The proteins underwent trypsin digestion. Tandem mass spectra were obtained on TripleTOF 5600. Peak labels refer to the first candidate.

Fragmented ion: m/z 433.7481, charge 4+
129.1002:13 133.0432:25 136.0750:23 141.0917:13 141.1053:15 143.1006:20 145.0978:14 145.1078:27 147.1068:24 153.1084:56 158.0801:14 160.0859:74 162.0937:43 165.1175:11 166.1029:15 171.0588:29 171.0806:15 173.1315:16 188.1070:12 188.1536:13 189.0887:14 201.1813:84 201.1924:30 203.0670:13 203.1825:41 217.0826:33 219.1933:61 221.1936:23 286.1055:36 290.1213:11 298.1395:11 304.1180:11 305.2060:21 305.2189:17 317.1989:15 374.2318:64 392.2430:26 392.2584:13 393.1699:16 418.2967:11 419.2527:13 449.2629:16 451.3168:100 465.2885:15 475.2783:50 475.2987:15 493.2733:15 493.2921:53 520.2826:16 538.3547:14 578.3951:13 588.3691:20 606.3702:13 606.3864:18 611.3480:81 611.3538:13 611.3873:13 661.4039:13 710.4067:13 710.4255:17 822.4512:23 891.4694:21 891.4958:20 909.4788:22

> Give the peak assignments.
y(1) +K(itraq8) at 451.3168; y(2) +C(cam) at 611.3480; y(3) +V at 710.4255; b(1) +(itraq8)-S at 392.2430; b(2) +T at 493.2921; b(3) +L at 606.3702; b(5) +TD at 822.4512; b(6) +S at 909.4788; b(2)-18 at 475.2783; b(3)-18 at 588.3691; b(6)-18 at 891.4694; Imm-C(cam) at 133.0432

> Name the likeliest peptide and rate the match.
(itraq8)-STLTDSLVC(cam)K(itraq8)
Reliability: high, 99%

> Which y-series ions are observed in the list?
y1, y2 and y3.

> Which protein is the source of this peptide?
Elongation factor 2 (Eef2, P58252), residues 33 to 42.

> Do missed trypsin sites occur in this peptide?
Zero missed sites.